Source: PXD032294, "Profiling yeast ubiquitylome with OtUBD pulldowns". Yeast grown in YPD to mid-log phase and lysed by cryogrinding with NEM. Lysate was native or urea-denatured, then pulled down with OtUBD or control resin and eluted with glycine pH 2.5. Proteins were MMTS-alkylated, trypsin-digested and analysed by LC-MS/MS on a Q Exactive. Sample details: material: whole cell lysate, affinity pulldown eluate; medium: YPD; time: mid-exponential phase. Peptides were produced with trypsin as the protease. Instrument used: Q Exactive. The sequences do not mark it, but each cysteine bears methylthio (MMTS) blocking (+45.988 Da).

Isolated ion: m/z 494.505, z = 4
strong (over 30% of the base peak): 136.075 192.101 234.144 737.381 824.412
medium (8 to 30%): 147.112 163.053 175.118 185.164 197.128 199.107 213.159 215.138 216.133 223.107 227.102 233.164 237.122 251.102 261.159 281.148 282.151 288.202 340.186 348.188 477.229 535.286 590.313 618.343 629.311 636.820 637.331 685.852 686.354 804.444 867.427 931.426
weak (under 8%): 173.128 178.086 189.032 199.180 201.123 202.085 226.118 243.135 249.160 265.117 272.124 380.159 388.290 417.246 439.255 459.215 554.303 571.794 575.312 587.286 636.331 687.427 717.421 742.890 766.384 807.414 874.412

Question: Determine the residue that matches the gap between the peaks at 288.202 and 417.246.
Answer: The peaks are 129.044 apart, matching glutamate (E) with residue mass 129.043.

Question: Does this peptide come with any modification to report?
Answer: Yes, this peptide has oxidation on M12.

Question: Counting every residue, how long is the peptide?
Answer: The peptide has 16 residues.

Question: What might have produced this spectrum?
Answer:
1. YTPELVVNKTEM(ox)HELR	99%

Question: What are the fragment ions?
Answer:
- 136.075: Imm-Y
- 175.118: y1
- 237.122: a2
- 265.117: b2
- 288.202: y2
- 340.186: int(PEL)
- 417.246: y3
- 439.255: int(PELV)
- 554.303: y4
- 587.286: y9++
- 636.820: y10++
- 686.354: y11++
- 742.890: y12++
- 766.384: y6-CH4SO
- 807.414: y13++
- 867.427: y7-CH4SO
- 931.426: y7